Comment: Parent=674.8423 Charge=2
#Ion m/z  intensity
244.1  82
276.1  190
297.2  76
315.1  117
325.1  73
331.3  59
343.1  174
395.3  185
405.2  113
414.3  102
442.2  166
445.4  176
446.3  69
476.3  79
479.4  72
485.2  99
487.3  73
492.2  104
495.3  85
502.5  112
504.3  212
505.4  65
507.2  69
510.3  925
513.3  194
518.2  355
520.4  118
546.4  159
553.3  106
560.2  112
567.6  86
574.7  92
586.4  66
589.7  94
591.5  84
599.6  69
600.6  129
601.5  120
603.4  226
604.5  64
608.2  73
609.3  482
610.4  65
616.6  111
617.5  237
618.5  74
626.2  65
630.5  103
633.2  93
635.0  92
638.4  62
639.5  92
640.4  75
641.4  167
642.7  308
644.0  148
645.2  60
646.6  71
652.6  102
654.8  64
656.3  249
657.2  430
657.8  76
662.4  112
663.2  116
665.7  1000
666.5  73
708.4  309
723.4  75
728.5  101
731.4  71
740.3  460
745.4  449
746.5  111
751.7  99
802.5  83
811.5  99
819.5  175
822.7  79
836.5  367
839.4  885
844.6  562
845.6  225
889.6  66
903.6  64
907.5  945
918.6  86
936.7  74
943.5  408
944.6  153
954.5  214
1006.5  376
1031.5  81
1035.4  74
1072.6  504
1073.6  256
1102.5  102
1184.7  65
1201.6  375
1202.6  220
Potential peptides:
#1 GGEVVAQVVDTM(ox)K [99%]
Formula: C56H97N15O21S
Error: -0.3 ppm
Explained intensity: 44%
Cleavages seen: 8 of 12
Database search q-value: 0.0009
Order taken from the database: G1-E3, T11-K13
Fragment ions:
665.7,precursor-H2O 2+
907.5,y8
510.3,y4
839.4,b9
609.3,y5
740.3,b8
1006.5,y9
836.5,y7
708.4,y6
954.5,b10
513.3,b6
276.1,y2-H2O
395.3,y3
343.1,b4
641.4,b7
442.2,b5
315.1,a4
553.3,y10 2+
492.2,y4-H2O
414.3,a5
811.5,a9
495.3,b6-H2O
244.1,b3
723.4,b8-NH3
325.1,b4-H2O
889.6,y8-H2O
1184.7,b12-H2O
610.4,y5 isotope

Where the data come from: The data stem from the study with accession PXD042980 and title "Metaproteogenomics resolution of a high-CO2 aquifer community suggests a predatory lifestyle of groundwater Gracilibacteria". Recorded for this sample: organism: groundwater microbial community; material: filtered groundwater biomass; setting: high-CO2 cold-water geyser groundwater; extract: SDS protein extract, in-gel tryptic digest. Cleavage enzyme: trypsin. MS2 spectra: CID, acquired on LTQ Orbitrap Elite. Low-resolution MS/MS; allow 0.5 m/z on fragment masses.